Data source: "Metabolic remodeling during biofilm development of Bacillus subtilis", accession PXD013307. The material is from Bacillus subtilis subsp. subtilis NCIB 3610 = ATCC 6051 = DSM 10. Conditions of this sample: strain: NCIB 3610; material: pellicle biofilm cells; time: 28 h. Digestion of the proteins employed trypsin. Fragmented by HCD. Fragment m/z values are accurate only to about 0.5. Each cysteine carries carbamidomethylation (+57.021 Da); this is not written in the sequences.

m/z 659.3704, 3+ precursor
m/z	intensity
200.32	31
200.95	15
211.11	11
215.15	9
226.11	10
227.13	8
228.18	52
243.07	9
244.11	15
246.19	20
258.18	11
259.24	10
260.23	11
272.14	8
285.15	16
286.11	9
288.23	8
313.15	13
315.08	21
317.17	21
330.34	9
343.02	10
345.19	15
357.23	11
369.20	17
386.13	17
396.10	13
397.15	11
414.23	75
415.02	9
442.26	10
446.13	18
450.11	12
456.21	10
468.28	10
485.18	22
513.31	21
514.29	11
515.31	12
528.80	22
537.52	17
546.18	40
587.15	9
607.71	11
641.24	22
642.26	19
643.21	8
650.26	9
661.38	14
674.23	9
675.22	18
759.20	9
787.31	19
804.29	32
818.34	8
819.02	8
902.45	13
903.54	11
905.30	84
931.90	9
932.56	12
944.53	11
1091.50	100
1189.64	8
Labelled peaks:
546.18,y5
674.23,y6
787.31,y7
902.45,y8
818.34,y15^2+
931.90,y18^2+
228.18,b3
1189.64,b12
Top hit: IGGLGQQGHLLDIKPSNTK
Match confidence: 0.99
Elemental formula: C86H146N26O27; Error: +2.2 ppm; Bonds covered: 7 of 18; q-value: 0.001; Protein match: Maltodextrin-binding protein MdxE (mdxE, O06989); Location: 99-117; Protein's organism: Bacillus subtilis; Precursor neutral mass: 1975.089 Da; Order not fixed by the main ion series: G5-L11, P15-K19